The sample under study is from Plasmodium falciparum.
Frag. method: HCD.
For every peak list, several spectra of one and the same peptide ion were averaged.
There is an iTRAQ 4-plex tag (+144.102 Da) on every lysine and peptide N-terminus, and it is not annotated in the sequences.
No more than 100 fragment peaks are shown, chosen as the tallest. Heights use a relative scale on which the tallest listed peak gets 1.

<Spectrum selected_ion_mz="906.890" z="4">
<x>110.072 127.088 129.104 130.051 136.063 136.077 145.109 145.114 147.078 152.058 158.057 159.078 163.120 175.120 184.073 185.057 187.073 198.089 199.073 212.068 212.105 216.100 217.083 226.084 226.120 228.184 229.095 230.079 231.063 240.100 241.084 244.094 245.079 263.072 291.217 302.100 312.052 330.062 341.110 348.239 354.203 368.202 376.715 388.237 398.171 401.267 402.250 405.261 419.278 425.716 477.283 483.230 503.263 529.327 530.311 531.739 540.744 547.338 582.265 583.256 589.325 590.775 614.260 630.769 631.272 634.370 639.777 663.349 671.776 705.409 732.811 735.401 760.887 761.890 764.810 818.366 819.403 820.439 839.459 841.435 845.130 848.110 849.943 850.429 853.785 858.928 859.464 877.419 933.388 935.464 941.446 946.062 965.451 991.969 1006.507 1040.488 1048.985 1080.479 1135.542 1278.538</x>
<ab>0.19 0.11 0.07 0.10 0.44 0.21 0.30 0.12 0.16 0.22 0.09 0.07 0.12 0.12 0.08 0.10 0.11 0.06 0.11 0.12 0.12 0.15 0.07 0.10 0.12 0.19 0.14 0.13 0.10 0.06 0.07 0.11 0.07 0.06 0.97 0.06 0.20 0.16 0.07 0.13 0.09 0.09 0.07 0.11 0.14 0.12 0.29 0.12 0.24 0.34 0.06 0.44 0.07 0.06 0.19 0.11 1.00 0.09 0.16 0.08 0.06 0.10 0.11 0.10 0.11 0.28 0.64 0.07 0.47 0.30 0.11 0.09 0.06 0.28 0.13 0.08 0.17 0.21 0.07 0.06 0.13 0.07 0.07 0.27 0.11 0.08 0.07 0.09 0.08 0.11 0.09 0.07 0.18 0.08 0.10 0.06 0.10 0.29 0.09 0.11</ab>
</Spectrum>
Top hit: SRAFEDDDM(ox)DADNTEDDKDEADDASQQK
Match confidence: high
Monoisotopic mass: 3623.5291 Da
Backbone bonds with an ion: 20 of 27
Source protein: Endoplasmic reticulum-resident calcium binding protein (ERC, Q8IIR7)
Location: 309-336
Species: Plasmodium falciparum
Order taken from the database: S1-E5, A11-D12, E15-D16, K18-D19
Peak identities: 145.109: whole tag, 159.078: int. AS, 187.073: int. DA, 198.089: int. NT-H2O, 216.100: int. NT, 217.083: int. ED-CO, 230.079: int. DN, 231.063: int. DD, 245.079: int. ED, 263.072: int. DM(ox), 291.217: y1, 302.100: int. DAD, 368.202: b5 2+, 388.237: int. DK, 401.267: y2-H2O, 402.250: y2-NH3, 419.278: y2, 425.716: b6 2+, 483.230: b7 2+, 503.263: int. DDK, 529.327: y3-H2O, 530.311: y3-NH3, 531.739: b8-H2O 2+, 540.744: b8 2+, 547.338: y3, 589.325: b4-NH3, 614.260: b9 2+, 634.370: y4, 671.776: b10 2+, 705.409: y5, 735.401: b5, 761.890: y11 2+, 764.810: b12 2+, 819.403: y12 2+, 820.439: y6, 850.429: b6, 935.464: y7, 941.446: y14 2+, 965.451: b7, 991.969: y15 2+, 1006.507: y8, 1048.985: y16 2+, 1080.479: b8, 1135.542: y9, 1278.538: b10-CH4SO